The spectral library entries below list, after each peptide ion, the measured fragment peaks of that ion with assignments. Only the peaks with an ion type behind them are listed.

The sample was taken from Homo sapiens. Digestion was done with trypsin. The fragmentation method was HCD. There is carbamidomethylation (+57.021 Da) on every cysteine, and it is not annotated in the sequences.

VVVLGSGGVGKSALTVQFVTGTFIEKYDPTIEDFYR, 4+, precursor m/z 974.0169
120.081=8 (imm F)
171.149=41 (a_2)
173.129=5 (int. TV-CO)
175.119=6 (y_1)
185.165=7 (int. VL-CO)
186.124=4 (int. GK)
199.144=72 (b_2)
201.123=8 (int. TV)
213.160=6 (int. VL)
228.134=8 (int. VQ)
276.134=5 (int. QF)
298.212=58 (b_3)
312.227=7 (int. VVL)
329.182=6 (int. TVQ)
369.250=6 (int. VVLG)
375.203=7 (int. VQF)
383.302=7 (a_4)
407.192=6 (int. KYD)
411.297=11 (b_4)
468.320=5 (b_5)
485.251=23 (y_3)
511.807=4 (b_12-H2O²⁺)
520.752=11 (y_8²⁺)
547.323=7 (b_13-H2O²⁺)
556.332=6 (b_13²⁺)
600.276=10 (y_4)
654.388=26 (b_15-H2O²⁺)
663.393=11 (b_15²⁺)
669.393=8 (b_8)
703.922=13 (b_16-H2O²⁺)
723.847=6 (y_11²⁺)
729.319=16 (y_5)
768.460=13 (b_9)
850.491=8 (b_18²⁺)
918.444=7 (y_14²⁺)
943.446=6 (y_7)
968.978=4 (y_15²⁺)
997.482=23 (y_16²⁺)
1040.504=100 (y_8)
1048.008=38 (y_17²⁺)
1097.540=33 (y_18²⁺)
1111.648=14 (b_13)
1142.596=11 (y_31³⁺)
1155.539=27 (y_9)
1161.588=15 (y_32³⁺)
1171.075=35 (y_19²⁺)
1199.284=10 (y_33³⁺)
1224.733=12 (b_14)
1226.585=21 (y_20-NH3²⁺)
1232.305=9 (y_34³⁺)
1235.111=27 (y_20²⁺)
1284.641=8 (y_21²⁺)
1307.769=9 (b_15-H2O)
1318.596=27 (y_10)
1325.786=6 (b_15)
1335.171=8 (y_22²⁺)
1424.849=6 (b_16)
1427.273=5 (b_28²⁺)
1446.696=12 (y_11)
1470.756=5 (y_25²⁺)
1575.729=12 (y_12)
1688.819=5 (y_13)
Posterior probability: 99%

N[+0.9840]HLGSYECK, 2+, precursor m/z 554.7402
84.045=4 (imm E-H2O)
84.081=27 (imm K-NH3)
86.097=4 (imm L/I)
110.072=20 (imm H)
129.102=36 (y_1-H2O)
130.087=13 (y_1-NH3)
133.043=6 (imm C(cam))
136.076=5 (imm Y)
147.113=26 (y_1)
223.156=5 (int. HL-CO)
225.098=100 (a_2)
235.083=37 (b_2-H2O)
236.066=15 (b_2-NH3)
251.151=6 (int. HL)
253.093=58 (b_2)
289.133=6 (y_2-H2O)
307.143=65 (y_2)
348.167=12 (b_3-H2O)
349.149=4 (b_3-NH3)
366.177=12 (b_3)
405.188=4 (b_4-H2O)
418.176=13 (y_3-H2O)
497.226=12 (y_8²⁺)
545.734=36 (precursor-H2O²⁺)
599.248=6 (y_4)
655.286=6 (b_6-H2O)
686.281=14 (y_5)
743.303=95 (y_6)
784.326=7 (b_7-H2O)
802.337=5 (b_7)
856.388=53 (y_7)
Posterior probability: 99%